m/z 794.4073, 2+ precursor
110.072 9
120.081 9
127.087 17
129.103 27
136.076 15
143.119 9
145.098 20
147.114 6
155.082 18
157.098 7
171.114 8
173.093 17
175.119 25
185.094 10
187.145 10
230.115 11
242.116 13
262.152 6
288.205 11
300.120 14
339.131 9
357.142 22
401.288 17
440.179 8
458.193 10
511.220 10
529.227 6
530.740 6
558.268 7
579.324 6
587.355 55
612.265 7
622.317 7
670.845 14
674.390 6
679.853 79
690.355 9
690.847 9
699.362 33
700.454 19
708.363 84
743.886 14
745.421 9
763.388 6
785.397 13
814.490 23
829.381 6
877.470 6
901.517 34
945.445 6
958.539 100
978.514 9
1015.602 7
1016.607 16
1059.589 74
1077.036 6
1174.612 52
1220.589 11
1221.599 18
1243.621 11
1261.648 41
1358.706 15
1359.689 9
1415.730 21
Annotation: 143.12 [internal LG-CO], 145.10 [a2], 155.08 [b2-H2O], 157.10 [internal PS-CO], 171.11 [internal LG], 173.09 [b2], 175.12 [y1], 185.09 [internal PS], 230.12 [b3], 242.12 [internal GPS], 288.21 [y2], 300.12 [internal PSD], 357.14 [internal GPSD], 401.29 [y3], 458.19 [internal PSDTG], 511.22 [b6-H2O], 529.23 [b6], 587.36 [y5], 612.27 [b7-H2O], 622.32 [y12-H2O++], 670.85 [y13-H2O++], 679.85 [y13++], 699.36 [y14-H2O++], 708.36 [y14++], 743.89 [y15++], 785.40 [parent-H2O++], 814.49 [y7], 901.52 [y8], 958.54 [y9], 1059.59 [y10], 1174.61 [y11], 1243.62 [y12-H2O], 1261.65 [y12], 1358.71 [y13], 1415.73 [y14]
Proposed sequence: TAGPSDTGSNLGELLR, confident
Modified residues: none
Mass error: +6.3 ppm
Stretches of unproven order: N10-L11, G12-E13

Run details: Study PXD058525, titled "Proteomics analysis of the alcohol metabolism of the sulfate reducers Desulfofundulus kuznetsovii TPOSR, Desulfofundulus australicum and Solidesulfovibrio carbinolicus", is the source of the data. The peptides come from proteins digested with trypsin. MS instrument: Orbitrap Exploris 480 | fragmentation: HCD.